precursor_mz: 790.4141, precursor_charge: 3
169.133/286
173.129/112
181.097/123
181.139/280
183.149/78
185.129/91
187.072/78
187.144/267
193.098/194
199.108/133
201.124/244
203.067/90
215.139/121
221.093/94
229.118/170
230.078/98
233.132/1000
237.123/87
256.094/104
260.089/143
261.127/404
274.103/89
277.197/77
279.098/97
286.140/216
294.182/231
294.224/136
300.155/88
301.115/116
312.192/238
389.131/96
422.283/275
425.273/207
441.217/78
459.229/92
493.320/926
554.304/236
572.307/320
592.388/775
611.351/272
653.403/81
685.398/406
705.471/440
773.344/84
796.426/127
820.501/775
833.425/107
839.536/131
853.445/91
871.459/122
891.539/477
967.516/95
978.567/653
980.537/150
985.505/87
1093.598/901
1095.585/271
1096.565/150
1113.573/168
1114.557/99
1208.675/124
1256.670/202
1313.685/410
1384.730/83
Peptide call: M(+15.99)LPTIIADNAGYDSADLVAQLR(+6.02) (0.99)
PTMs: oxidation on M1 and a heavy SILAC label on R22
Chemical formula: C96[13C]6H167N27O35S
Mass error: +6.9 ppm
Bond coverage: 18 of 21
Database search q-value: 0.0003
Protein: T-complex protein 1 subunit beta (CCT2, P78371)
Precursor neutral mass: 2368.220 Da
Order not shown by the fragments: M1-L2, P3-T4, A7-D8
What each peak is: int PT-H2O 181.097, y1 181.139, int IA 185.129, int AD 187.072, int TI-CO 187.144, int GY-CO 193.098, int PT 199.108, int DL-CO 201.124, int DS 203.067, int TI 215.139, int GY 221.093, int DL 229.118, int DN 230.078, a2 233.132, int DSA-H2O 256.094, b2 261.127, int DSA 274.103, y2-NH3 277.197, int YD 279.098, b3-CH4SO 294.182, y2 294.224, int IAD 300.155, int ADN 301.115, int LPT 312.192, int DSAD 389.131, y3 422.283, b4-H2O 441.217, b4 459.229, y4 493.320, b5-H2O 554.304, b5 572.307, y5 592.388, b6 685.398, y6 705.471, y7 820.501, b8-H2O 853.445, b8 871.459, y8 891.539, y9 978.567, b9 985.505, y10 1093.598, b11 1113.573, y11 1256.670, y12 1313.685, y13 1384.730

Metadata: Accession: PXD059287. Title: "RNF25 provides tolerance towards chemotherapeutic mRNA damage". The sample under study is from Homo sapiens. Recorded for this sample: strain: HAP1; material: cells; dose: 5 µM; time: 4 hours; extract: diGly (ubiquitin remnant) peptide enrichment. Digestion was done with trypsin. Instrument = Q Exactive Plus; fragmentation = HCD.